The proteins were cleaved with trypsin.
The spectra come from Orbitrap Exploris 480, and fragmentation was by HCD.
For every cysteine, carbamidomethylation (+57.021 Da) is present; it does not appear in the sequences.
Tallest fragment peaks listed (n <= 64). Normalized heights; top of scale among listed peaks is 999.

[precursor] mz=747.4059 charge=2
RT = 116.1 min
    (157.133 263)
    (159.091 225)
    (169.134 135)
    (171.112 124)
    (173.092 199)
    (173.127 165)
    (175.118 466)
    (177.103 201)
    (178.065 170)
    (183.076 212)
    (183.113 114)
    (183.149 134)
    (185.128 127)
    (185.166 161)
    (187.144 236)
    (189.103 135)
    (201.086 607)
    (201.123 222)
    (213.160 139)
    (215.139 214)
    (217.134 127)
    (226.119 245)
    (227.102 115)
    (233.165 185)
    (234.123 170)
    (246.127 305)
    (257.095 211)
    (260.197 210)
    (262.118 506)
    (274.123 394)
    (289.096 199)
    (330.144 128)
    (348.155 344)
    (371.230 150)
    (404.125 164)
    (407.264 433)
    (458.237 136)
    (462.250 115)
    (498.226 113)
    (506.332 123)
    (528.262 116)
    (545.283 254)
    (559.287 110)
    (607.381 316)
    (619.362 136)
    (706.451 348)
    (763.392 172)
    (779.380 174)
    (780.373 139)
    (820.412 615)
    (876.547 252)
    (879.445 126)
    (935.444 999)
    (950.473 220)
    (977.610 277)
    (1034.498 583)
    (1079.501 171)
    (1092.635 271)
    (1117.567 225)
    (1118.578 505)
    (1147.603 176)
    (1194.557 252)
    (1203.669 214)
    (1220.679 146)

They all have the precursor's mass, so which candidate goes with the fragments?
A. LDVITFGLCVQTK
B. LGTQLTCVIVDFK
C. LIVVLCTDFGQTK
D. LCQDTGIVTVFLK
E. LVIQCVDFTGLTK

D, that is, LCQDTGIVTVFLK.

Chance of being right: 99%
Annotated peaks:
y2	260.197
y3	407.264
y4	506.332
y5	607.381
y6	706.451
y8	876.547
y9	977.610
y10	1092.635
y11	1220.679
b2	274.123
y11-NH3	1203.669
a2	246.127
int TGIV	371.230
int CQD	404.125